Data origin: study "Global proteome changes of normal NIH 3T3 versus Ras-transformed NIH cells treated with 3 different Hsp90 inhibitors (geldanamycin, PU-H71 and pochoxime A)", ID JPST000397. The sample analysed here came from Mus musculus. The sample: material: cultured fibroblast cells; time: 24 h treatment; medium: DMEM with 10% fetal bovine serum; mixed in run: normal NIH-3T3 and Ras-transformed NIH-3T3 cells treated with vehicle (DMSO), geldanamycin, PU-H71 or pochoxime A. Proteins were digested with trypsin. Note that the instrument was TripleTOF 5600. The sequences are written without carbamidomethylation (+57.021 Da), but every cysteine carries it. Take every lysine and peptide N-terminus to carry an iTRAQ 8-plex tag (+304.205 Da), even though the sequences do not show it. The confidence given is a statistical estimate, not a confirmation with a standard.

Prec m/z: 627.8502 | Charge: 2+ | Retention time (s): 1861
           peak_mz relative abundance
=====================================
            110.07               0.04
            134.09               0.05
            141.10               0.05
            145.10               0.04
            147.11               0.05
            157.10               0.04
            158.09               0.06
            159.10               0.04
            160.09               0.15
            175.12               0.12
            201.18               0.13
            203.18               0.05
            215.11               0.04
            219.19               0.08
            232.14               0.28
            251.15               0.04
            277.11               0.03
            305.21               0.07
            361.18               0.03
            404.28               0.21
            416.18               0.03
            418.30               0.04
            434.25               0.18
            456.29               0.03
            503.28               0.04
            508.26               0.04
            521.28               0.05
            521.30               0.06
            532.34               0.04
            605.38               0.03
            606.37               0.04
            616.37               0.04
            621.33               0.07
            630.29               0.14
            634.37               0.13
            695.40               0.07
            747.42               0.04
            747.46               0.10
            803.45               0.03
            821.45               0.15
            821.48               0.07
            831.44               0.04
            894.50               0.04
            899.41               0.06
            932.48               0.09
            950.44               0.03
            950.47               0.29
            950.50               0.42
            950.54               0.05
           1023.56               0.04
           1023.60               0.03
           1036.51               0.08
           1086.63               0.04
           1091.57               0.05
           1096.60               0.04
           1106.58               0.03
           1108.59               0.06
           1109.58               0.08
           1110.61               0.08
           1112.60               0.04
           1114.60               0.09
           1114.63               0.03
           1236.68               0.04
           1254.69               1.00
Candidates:
#1 ESLLFEGR	high, 99%
Modified residues: only the fixed ones; Chemical formula: C49[13C]7H91N14[15N]O17; Intensity explained: 42%; Cleavages seen: 6 of 7; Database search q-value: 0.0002; Stretches of unproven order: S2-L3
Marked peaks: 158.09 = y1-17, 175.12 = y1, 215.11 = y2-17, 232.14 = y2, 305.21 = cleaved tag, 361.18 = y3, 434.25 = b1, 503.28 = b2-18, 508.26 = y4, 606.37 = a3, 616.37 = b3-18, 621.33 = y5, 634.37 = b3, 747.46 = b4, 803.45 = y7-18, 821.45 = y7, 1023.56 = b6, 1254.69 = precursor